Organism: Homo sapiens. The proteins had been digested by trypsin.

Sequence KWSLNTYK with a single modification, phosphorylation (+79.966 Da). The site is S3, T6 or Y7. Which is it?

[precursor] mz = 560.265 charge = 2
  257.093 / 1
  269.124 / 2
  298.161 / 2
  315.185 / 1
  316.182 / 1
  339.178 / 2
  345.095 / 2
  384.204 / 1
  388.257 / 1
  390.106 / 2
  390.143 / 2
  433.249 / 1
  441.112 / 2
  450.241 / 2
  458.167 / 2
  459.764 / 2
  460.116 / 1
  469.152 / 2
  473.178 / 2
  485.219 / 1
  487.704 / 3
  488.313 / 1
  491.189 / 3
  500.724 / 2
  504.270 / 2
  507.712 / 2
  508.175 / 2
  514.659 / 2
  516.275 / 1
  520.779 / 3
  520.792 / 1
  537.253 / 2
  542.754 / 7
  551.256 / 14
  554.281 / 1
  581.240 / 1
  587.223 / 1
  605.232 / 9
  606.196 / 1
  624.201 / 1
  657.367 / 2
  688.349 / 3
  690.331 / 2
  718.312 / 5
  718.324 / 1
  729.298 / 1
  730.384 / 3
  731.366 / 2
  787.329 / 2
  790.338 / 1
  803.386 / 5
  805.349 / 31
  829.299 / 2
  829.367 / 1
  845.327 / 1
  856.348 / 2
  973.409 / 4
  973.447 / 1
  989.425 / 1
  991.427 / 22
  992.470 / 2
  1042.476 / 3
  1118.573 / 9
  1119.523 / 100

The site is Y7, that is, KWSLNTY(ph)K. y2 at 390.143 and b6 at 730.384 can be explained by Y7 but not by T6. The fragment evidence, y3 at 491.189, y4 at 605.232 and y5 at 718.312, agrees with Y7 but not with S3.

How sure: 0.99
Peak annotations: 315.185: b2 | 384.204: b3-H2O | 390.143: y2 | 473.178: y3-H2O | 487.704: y7-NH3²⁺ | 491.189: y3 | 551.256: precursor-H2O²⁺ | 587.223: y4-H2O | 605.232: y4 | 718.312: y5 | 730.384: b6 | 787.329: y6-H2O | 805.349: y6 | 973.409: b7 | 991.427: y7 | 1119.523: precursor